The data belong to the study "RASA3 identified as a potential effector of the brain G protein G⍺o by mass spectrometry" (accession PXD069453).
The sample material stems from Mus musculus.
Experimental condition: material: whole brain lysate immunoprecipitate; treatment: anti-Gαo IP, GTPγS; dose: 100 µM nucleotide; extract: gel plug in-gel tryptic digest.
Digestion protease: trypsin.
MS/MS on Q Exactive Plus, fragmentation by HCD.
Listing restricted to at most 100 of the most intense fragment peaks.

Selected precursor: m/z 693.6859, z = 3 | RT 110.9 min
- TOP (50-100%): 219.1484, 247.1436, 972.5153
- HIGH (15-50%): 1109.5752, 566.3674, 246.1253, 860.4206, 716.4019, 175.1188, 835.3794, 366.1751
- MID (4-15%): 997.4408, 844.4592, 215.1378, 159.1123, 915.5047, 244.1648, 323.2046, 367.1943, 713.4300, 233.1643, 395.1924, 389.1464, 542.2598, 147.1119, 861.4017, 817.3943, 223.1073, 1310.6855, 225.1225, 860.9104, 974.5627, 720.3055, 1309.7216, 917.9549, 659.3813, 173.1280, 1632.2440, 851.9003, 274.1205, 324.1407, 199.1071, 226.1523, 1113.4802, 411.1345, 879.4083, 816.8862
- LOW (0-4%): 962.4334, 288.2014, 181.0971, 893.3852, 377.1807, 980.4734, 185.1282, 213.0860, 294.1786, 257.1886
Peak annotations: y1 +R 175.1188, y7 659.3813, y8 +G 716.4019, y9 +Q 844.4592, y10 +A 915.5047, y11 +G 972.5153, y12 +H 1109.5752, y16^2 816.8862, y17^2 +S 860.4206, b2 +VF 247.1436, y17-NH3^2 851.9003, a2 219.1484, int(LA) 185.1282, int(SYC(cam)) 411.1345, y16^2+i 817.3943
Interpretation: VFLSYC(cam)SLHGAQGGGLASVR (confidence 0.99)
Mods: carbamidomethylation on C6 | Chemical formula: C91H143N27O27S | Precursor error: -0.4 ppm | Explained intensity: 52% | Bond coverage: 10 of 19 | Protein match: DmX-like protein 2 (Dmxl2, Q8BPN8) | Protein positions: 2152-2171